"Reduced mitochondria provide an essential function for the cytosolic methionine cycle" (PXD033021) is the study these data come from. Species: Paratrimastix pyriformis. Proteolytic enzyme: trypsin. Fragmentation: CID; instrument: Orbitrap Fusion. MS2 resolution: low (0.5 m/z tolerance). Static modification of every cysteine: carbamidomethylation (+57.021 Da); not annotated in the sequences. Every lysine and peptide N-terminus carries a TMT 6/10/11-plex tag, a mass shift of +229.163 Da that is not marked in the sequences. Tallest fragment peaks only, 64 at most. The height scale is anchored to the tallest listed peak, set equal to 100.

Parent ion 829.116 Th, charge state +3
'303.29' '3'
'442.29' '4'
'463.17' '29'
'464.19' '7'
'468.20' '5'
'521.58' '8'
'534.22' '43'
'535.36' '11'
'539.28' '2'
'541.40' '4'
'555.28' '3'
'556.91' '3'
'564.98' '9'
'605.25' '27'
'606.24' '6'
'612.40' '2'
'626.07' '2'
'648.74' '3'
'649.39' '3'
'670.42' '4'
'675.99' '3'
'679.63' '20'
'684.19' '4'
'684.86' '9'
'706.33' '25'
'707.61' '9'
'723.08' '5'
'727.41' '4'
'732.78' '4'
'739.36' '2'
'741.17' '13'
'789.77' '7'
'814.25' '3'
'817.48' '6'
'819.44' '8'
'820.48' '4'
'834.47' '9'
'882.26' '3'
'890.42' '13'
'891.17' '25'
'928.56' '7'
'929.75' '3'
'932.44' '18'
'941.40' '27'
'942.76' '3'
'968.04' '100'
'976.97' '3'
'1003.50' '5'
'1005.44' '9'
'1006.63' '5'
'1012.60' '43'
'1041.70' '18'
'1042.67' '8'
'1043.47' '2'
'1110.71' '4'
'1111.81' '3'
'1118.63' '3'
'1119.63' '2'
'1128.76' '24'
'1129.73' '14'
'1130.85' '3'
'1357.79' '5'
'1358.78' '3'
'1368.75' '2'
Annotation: 463.17 y3, 534.22 y4, 605.25 y5, 706.33 y6, 819.44 y7, 890.42 y8, 1005.44 y9, 1118.63 y10, 1357.79 y13, 679.63 y13 2+, 723.08 y14 2+, 442.29 b2, 541.40 b3, 612.40 b4, 727.41 b5, 1041.70 b8, 521.58 b8 2+, 1128.76 b9, 564.98 b9 2+, 684.86 b12 2+, 741.17 b13 2+, 941.40 b17 2+, 1110.71 b9-H2O, 968.04 b18-H2O 2+, 464.19 y3 M+1, 535.36 y4 M+1, 606.24 y5 M+1, 820.48 y7 M+1, 1006.63 y9 M+1, 1042.67 b8 M+1, 1111.81 b9-H2O M+1, 1119.63 y10 M+1, 1129.73 b9 M+1, 1358.78 y13 M+1
Putative peptide: LVVADSNLSPAALDALTAACQR
Confidence: almost certain, 99%
Mods: only the fixed ones; Formula: C103[13C]4H182N29[15N]O35S; Bond coverage: 14 of 21; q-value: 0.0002; Residues whose order the peaks leave open: L1-V2, S6-L8, P10-A12, C20-R22